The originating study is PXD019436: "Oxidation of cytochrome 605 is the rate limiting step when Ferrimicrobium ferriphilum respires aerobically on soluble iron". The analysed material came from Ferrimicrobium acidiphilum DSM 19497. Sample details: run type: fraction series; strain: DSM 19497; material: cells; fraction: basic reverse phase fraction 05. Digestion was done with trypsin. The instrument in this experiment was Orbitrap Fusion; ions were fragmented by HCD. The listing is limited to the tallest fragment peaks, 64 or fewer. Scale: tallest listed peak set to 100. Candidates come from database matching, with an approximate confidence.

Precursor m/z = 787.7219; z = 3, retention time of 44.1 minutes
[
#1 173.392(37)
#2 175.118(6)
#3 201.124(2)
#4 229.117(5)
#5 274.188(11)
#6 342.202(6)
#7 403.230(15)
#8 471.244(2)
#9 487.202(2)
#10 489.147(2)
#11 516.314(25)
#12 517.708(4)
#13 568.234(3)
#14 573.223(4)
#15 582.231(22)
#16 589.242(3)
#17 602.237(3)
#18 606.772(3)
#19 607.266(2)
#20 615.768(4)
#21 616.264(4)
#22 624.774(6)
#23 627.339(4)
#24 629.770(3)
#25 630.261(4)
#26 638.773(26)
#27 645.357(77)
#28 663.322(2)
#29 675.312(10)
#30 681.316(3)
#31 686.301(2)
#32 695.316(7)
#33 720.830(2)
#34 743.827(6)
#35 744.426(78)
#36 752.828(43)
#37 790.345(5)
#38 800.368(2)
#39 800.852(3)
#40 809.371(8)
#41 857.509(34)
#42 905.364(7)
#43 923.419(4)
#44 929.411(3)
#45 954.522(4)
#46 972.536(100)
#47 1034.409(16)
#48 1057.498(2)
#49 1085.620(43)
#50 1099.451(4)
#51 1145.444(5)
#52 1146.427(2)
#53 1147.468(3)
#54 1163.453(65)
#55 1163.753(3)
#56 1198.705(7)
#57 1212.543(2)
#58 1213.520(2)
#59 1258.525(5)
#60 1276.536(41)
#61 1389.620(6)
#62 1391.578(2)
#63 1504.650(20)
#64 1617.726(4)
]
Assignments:
* 175.118 = y_1
* 201.124 = internal LD-CO
* 229.117 = internal LD
* 274.188 = y_2
* 342.202 = internal LLD
* 403.230 = y_3
* 471.244 = internal ELLD
* 487.202 = internal DEEL
* 489.147 = internal DDEE
* 516.314 = y_4
* 517.708 = b_9++
* 573.223 = b_10-H2O++
* 582.231 = b_10++
* 629.770 = b_11-H2O++
* 630.261 = b_11-NH3++
* 638.773 = b_11++
* 645.357 = y_5
* 675.312 = b_6
* 695.316 = b_12++
* 743.827 = b_13-H2O++
* 744.426 = y_6
* 752.828 = b_13++
* 790.345 = b_7
* 800.368 = b_14-H2O++
* 800.852 = b_14-NH3++
* 809.371 = b_14++
* 857.509 = y_7
* 905.364 = b_8
* 923.419 = b_16++
* 954.522 = y_8-H2O
* 972.536 = y_8
* 1034.409 = b_9
* 1085.620 = y_9
* 1099.451 = b_10-CH4SO
* 1145.444 = b_10-H2O
* 1146.427 = b_10-NH3
* 1163.453 = b_10
* 1198.705 = y_10
* 1212.543 = b_11-CH4SO
* 1258.525 = b_11-H2O
* 1276.536 = b_11
* 1389.620 = b_12
* 1504.650 = b_13
* 1617.726 = b_14
ID: NKADM[Oxidation]VDDEELLDLVELEVR
Assignment confidence: confident
Lower-ranked matches: none close
Modifications: oxidation on M5; Chemical formula: C99H165N25O39S; Intensity explained: 89%; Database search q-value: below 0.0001; Order not fixed by the main ion series: N1-V6